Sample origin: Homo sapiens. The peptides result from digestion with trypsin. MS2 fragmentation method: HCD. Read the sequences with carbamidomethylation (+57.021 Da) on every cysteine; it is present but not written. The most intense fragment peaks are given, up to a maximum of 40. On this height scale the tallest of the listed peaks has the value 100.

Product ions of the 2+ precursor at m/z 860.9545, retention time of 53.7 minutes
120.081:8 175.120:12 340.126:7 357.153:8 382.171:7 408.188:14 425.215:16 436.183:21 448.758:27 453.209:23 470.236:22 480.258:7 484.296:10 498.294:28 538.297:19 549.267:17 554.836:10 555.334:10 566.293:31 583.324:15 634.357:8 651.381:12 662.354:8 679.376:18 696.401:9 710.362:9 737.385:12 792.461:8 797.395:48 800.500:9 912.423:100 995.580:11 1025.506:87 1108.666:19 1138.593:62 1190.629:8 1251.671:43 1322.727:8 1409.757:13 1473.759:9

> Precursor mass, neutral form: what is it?
1719.894 Da [(m/z − 1.00728) × 2].

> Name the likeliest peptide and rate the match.
1. LGNNALLLN[+0.9840]SVMSAFR [0.99]

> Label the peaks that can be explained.
120.081 F immonium, 175.120 y1, 357.153 int(GNNA), 382.171 b4-NH3, 453.209 b5-NH3, 470.236 b5, 480.258 y4, 566.293 b6-NH3, 583.324 b6, 679.376 b7-NH3, 696.401 b7, 710.362 y6, 792.461 b8-NH3, 797.395 y7, 912.423 y8, 1025.506 y9, 1138.593 y10, 1251.671 y11, 1322.727 y12

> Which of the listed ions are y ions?
y1, y4, y6, y7, y8, y9, y10, y11 and y12.

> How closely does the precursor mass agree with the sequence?
Calculated m/z: 860.9562; error: -1.9 ppm.

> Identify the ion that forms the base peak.
The signal at m/z 912.423 is annotated y8: the last 8 residues (NSVMSAFR), charge 1+.

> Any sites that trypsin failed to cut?
No missed cleavages.